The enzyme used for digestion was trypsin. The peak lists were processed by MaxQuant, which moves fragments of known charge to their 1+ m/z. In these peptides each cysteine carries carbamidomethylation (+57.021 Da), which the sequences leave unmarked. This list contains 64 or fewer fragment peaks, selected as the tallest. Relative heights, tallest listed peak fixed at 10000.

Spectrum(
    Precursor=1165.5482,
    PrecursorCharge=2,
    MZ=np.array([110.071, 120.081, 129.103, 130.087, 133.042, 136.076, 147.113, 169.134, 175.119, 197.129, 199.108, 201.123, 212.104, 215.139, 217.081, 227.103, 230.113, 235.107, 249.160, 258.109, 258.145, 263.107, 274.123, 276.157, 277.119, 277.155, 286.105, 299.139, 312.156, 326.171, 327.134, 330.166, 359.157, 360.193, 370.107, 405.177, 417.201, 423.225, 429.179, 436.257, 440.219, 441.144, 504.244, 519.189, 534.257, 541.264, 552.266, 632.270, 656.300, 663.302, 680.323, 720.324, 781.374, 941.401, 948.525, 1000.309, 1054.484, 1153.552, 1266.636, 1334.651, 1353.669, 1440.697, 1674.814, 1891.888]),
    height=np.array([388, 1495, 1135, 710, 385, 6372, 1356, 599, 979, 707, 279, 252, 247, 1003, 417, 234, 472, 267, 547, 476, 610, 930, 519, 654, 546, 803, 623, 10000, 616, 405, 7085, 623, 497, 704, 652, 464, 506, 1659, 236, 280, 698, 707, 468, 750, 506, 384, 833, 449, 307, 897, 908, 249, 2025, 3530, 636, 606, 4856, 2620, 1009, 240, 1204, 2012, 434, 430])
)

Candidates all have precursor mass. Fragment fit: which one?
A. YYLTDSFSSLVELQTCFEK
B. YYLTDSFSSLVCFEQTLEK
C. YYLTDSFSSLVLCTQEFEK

C, peptide YYLTDSFSSLVLCTQEFEK. b and y ions matched in the spectrum: 13 for A, 12 for B and 17 for C.

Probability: 0.99
Labelled peaks: 147.113 (y1); 276.157 (y2); 423.225 (y3); 552.266 (y4); 680.323 (y5); 781.374 (y6); 941.401 (y7); 1054.484 (y8); 1153.552 (y9); 1266.636 (y10); 1353.669 (y11); 1440.697 (y12); 1674.814 (y14); 327.134 (b2); 440.219 (b3); 541.264 (b4); 656.300 (b5); 129.103 (y1-H2O); 130.087 (y1-NH3); 258.145 (y2-H2O); 534.257 (y4-H2O); 663.302 (y5-NH3); 299.139 (a2); 197.129 (internal LT-H2O); 201.123 (internal SL); 212.104 (internal TQ-H2O); 215.139 (internal LT); 217.081 (internal TD); 230.113 (internal TQ); 235.107 (internal SF); 249.160 (internal YL-CO); 258.109 (internal QE); 274.123 (internal LC); 277.119 (internal EF); 277.155 (internal YL); 312.156 (internal LTD-H2O); 330.166 (internal LTD); 359.157 (internal TQE); 405.177 (internal QEF); 417.201 (internal LTDS); 519.189 (internal CTQE); 120.081 (F immonium); 133.042 (C(cam) immonium); 136.076 (Y immonium)